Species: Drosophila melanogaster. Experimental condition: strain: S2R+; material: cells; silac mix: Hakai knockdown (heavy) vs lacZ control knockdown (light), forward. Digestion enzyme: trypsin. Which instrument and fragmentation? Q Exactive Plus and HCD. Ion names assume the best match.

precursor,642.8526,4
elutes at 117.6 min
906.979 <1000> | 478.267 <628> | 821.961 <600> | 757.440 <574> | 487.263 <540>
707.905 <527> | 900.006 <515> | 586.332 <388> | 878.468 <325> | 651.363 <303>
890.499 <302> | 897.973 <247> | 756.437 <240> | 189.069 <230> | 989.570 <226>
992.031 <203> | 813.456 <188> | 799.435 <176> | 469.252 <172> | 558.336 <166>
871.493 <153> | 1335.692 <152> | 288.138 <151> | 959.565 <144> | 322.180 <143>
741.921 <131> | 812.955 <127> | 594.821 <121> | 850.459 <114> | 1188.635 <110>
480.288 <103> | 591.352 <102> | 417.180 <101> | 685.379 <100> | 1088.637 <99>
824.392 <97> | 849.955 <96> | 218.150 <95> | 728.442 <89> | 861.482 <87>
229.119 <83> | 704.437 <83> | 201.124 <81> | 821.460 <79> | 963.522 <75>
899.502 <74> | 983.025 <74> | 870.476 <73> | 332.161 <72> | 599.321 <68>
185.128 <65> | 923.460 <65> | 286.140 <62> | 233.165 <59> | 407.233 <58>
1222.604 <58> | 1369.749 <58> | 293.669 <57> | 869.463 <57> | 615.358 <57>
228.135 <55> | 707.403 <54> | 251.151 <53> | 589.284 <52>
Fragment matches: {"y2 +AK": 218.15, "y4 +PY": 478.27, "y5 +L": 591.35, "y6 +L": 704.44, "y8 +GE": 890.50, "y9 +V": 989.57, "y10 +V": 1088.64, "y13 +SGH": 1369.75, "y13²⁺": 685.38, "y14²⁺ +L": 741.92, "y15²⁺ +D": 799.44, "y16²⁺ +T": 849.96, "y17²⁺ +G": 878.47, "y18²⁺ +G": 906.98, "y19²⁺ +L": 963.52, "y20²⁺ +G": 992.03, "b5": 487.26, "b6 +V": 586.33, "b6²⁺": 293.67, "b7²⁺ +G": 322.18, "b8 +L": 756.44, "b9 +G": 813.46, "b9²⁺": 407.23, "b10 +G": 870.48, "y2-NH3": 201.12, "y17-H2O²⁺": 869.46, "y18-H2O²⁺": 897.97, "y20-H2O²⁺": 983.03, "b5-H2O": 469.25, "a6": 558.34, "a8": 728.44, "int GLG": 228.14, "int DL": 229.12, "int VGE": 286.14, "int PYA": 332.16, "y16²⁺ M+1": 850.46}
Proposed sequence: RAASTVGLGGTDLSGHVVGELLPYAK [0.99]
Elemental formula: C113H186N32O36; Theoretical neutral mass: 2567.3708 Da; Intensity explained: 58%; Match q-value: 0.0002; Residues the ladder does not order: R1-T5, S14-H16, G19-E20, P23-Y24, A25-K26